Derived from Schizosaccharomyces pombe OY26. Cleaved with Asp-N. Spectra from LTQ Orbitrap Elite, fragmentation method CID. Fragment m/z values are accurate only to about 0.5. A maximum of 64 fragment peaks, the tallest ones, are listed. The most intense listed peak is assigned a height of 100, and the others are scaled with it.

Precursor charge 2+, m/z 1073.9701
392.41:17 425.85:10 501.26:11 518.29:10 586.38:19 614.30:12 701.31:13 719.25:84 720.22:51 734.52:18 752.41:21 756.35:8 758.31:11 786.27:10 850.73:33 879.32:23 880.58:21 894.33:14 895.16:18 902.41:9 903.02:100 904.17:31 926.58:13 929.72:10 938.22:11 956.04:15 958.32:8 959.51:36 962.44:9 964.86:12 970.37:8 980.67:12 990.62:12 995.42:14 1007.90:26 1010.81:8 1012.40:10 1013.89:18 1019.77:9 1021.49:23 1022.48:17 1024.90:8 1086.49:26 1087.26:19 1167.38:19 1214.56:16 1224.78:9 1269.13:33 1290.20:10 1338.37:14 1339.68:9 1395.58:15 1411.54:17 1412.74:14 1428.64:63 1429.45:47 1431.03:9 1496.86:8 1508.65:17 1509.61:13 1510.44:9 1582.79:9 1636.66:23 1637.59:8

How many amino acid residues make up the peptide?
Number of residues: 20.

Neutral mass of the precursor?
Multiplying (m/z − 1.00728) by 2 gives a neutral mass of 2145.926 Da.

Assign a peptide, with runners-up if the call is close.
{"DNLPAKLGGNC[+57.0215]QC[+57.0215]PGGC[+57.0215]ELS": "confident"}

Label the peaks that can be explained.
- 701.31: y7-H2O+
- 719.25: y7+
- 720.22: y7+ isotope
- 752.41: b7+
- 879.32: y8+
- 903.02: y17++
- 959.51: y18++
- 962.44: b10-H2O+
- 964.86: b18++
- 1021.49: b19++
- 1167.38: y10+
- 1338.37: y12+
- 1395.58: y13+
- 1411.54: b13-NH3+
- 1428.64: b13+
- 1429.45: b13+ isotope
- 1508.65: y14+ or b14-NH3+
- 1582.79: b15+
- 1636.66: y15+
- 1637.59: y15+ isotope

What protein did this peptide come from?
Sec14 cytosolic factor (sec14, Q10137), residues 253 to 272.

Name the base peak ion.
mz=903.02; ion=y17++; description=the last 17 residues (PAKLGGNCQCPGGCELS), charge 2+